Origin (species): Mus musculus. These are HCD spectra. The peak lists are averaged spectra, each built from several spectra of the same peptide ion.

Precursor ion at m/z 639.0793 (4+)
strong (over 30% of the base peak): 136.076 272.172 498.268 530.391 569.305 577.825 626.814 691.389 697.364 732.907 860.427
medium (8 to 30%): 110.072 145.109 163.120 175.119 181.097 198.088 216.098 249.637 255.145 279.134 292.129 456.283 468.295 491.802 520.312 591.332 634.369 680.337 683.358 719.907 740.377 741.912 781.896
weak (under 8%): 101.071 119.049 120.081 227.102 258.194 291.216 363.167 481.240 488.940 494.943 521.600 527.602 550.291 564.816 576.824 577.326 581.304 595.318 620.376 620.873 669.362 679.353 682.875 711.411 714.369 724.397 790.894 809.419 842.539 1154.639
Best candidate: (+144.10)-IK(+144.10)PSQS(+79.97)AGDINTIYQAPEPR
Estimated confidence: moderate, 80%
Competing matches: (+144.10)-IK(+144.10)PS(+79.97)QSAGDINTIYQAPEPR (very low, 15%)
Localization is not certain.
Taxon: Mus musculus
Fragment assignments, taking the likeliest candidate: 101.07 is imm Q | 136.08 is imm Y | 145.11 is intact tag | 175.12 is y1 | 198.09 is internal SQ-H2O | 216.10 is internal SQ | 227.10 is internal PE | 249.64 is y4²⁺ | 255.15 is y2-NH3 | 258.19 is b1 | 272.17 is y2 | 292.13 is internal YQ | 363.17 is internal YQA | 456.28 is b6-H3PO4²⁺ | 481.24 is y4-NH3 | 491.80 is b7-H3PO4²⁺ | 498.27 is y4 | 520.31 is b8-H3PO4²⁺ | 530.39 is b2 | 569.31 is y5 | 577.83 is b9-H3PO4²⁺ | 626.81 is b9²⁺ | 634.37 is b10-H3PO4²⁺ | 679.35 is y6-H2O | 680.34 is y6-NH3 | 683.36 is b10²⁺ | 691.39 is b11-H3PO4²⁺ | 697.36 is y6 | 740.38 is b11²⁺ | 741.91 is b12-H3PO4²⁺ | 781.90 is b12-H2O²⁺ | 790.89 is b12²⁺ | 842.54 is b5 | 860.43 is y7 | 1154.64 is b9-H3PO4